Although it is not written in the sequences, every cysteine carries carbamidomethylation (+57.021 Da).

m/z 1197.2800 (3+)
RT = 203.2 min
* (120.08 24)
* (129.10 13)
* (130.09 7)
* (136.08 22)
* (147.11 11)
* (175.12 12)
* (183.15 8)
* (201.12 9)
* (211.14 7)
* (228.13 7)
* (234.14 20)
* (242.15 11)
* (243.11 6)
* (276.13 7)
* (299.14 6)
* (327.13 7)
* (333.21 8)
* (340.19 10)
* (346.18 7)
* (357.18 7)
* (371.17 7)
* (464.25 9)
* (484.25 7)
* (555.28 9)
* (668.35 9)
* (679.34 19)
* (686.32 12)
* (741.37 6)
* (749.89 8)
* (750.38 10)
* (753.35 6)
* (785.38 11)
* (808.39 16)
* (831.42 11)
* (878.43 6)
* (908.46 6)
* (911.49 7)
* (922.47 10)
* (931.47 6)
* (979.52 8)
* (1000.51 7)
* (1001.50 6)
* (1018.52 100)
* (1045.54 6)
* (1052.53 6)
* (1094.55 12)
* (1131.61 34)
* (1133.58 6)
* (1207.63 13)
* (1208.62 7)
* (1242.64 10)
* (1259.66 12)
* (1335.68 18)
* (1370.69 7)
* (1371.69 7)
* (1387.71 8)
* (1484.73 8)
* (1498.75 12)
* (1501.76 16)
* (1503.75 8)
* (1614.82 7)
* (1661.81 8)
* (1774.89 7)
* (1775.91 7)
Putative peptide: GEGILITSHGELQYYLSLLNQQLPIESQMVSK selected as M+1
Confidence in the match: 85%
Lower-ranked matches: none in contention
Mods: none
Formula: C160H258N40O51S
Theoretical neutral mass: 3587.8545 Da
Matched intensity: 81%
Cleavages seen: 21 of 31
Protein match: U5 small nuclear ribonucleoprotein 200 kDa helicase (SNRNP200, O75643)
Residues: 865-896
Residues the ladder does not order: G1-I4, T7-E11, P24-I25, S27-Q28
What each peak is:
* 129.10 = y_1-H2O
* 130.09 = y_1-NH3
* 136.08 = imm(Y)
* 147.11 = y_1
* 183.15 = internal LP-CO
* 201.12 = internal LS
* 211.14 = internal LP
* 228.13 = internal LN
* 234.14 = y_2
* 242.15 = internal LQ
* 243.11 = internal NQ
* 299.14 = internal YY-CO
* 327.13 = internal YY
* 333.21 = y_3
* 340.19 = internal PIE
* 357.18 = b_4
* 371.17 = internal NQQ
* 464.25 = y_4
* 484.25 = internal LNQQ
* 555.28 = internal PIESQ
* 668.35 = b_13++
* 679.34 = y_6
* 686.32 = internal PIESQM
* 741.37 = b_14-NH3++
* 749.89 = b_14++
* 808.39 = y_7
* 831.42 = b_15++
* 922.47 = b_17-H2O++
* 931.47 = b_17++
* 1000.51 = y_9-H2O
* 1001.50 = y_9-NH3
* 1018.52 = y_9
* 1094.55 = b_11
* 1131.61 = y_10
* 1207.63 = b_12
* 1242.64 = y_11-NH3
* 1259.66 = y_11
* 1335.68 = b_13
* 1370.69 = y_12-NH3
* 1371.69 = y_12-NH3 iso1
* 1387.71 = y_12
* 1484.73 = y_13-NH3
* 1498.75 = b_14
* 1501.76 = y_13
* 1503.75 = y_26++
* 1614.82 = y_14
* 1661.81 = b_15
* 1774.89 = b_16

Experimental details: Biological source: Homo sapiens. Sample conditions: run type: fraction series; strain: HEK293; material: cells; dose: 250 µg peptide; fraction: 03. The protein sample was treated with trypsin for digestion. Which fragmentation method? HCD.